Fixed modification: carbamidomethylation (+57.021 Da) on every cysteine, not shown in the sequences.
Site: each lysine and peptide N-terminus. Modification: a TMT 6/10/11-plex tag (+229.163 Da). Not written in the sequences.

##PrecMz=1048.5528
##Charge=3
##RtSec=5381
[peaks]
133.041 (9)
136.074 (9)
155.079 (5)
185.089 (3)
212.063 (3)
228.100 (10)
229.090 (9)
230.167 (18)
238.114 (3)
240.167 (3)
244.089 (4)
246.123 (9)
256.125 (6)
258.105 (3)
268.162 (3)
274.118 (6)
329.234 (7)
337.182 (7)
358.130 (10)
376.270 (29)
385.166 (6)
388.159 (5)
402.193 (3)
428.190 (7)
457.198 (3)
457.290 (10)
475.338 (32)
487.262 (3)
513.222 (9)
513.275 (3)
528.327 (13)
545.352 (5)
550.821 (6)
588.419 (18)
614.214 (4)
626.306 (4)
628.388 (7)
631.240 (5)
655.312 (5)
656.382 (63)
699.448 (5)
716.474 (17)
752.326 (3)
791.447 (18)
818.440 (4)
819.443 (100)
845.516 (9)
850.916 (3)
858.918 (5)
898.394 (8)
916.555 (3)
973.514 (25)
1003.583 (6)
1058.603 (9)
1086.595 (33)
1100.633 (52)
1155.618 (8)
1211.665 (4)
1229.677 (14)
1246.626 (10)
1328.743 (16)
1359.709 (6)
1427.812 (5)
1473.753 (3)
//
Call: VQAQYPGICINNEVVEPSAEQIVK
Certainty: 0.99
Modifications: only the fixed ones
Molecular formula: C133[13C]8H229N33[15N]2O43S
Calculated mass: 3142.6738 Da
Precursor error: -11.8 ppm
Backbone bonds with an ion: 21 of 23
From protein: Histamine N-methyltransferase (Hnmt, Q91VF2)
Location: 74-97
Order not shown by the fragments: P6-G7, N12-E13
Peaks accounted for: b5 819.443, b4 656.382, y8 1100.633, b8 1086.595, y2 475.338, y1 376.270, b7 973.514, y3 588.419, cleaved tag 230.167, a5 791.447, y4 716.474, y10 1328.743, y9 1229.677, b3 528.327, b9 1246.626, int NNE 358.130, b2 457.290, immonium C(cam) 133.041, int PSAEQ 513.222, y5 845.516, int IC-CO 246.123, a8 1058.603, immonium Y 136.074, int NN 229.090, a4 628.388, b1 329.234, int PGIC 428.190, y8^2 550.821, int EPSA 385.166, b10 1359.709, int IC 274.118, y7 1003.583, int PSA 256.125, int CIN 388.159, y4-NH3 699.448, int PGICIN 655.312, y11 1427.812, int PG 155.079, int NE 244.089, int PSAEQI 626.306, y9-H2O 1211.665, int EQ 258.105, b11 1473.753, y6 916.555, int PSA-H2O 238.114, int PGI 268.162, int PS 185.089, int NNEV 457.198

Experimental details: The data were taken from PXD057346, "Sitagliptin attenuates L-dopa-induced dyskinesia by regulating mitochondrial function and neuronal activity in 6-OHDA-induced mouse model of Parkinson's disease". Sample from Mus musculus. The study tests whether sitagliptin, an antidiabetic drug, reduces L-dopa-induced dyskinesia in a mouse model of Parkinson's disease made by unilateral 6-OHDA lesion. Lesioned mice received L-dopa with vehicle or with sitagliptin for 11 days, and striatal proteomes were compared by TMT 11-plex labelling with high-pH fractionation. Recorded for this sample: run type: fraction series; material: striatum; mixed conditions: vehicle + L-dopa and sitagliptin + L-dopa; fraction: fraction 11. The enzyme used for digestion was trypsin. Note that the data were acquired on Orbitrap Exploris 240 with HCD fragmentation.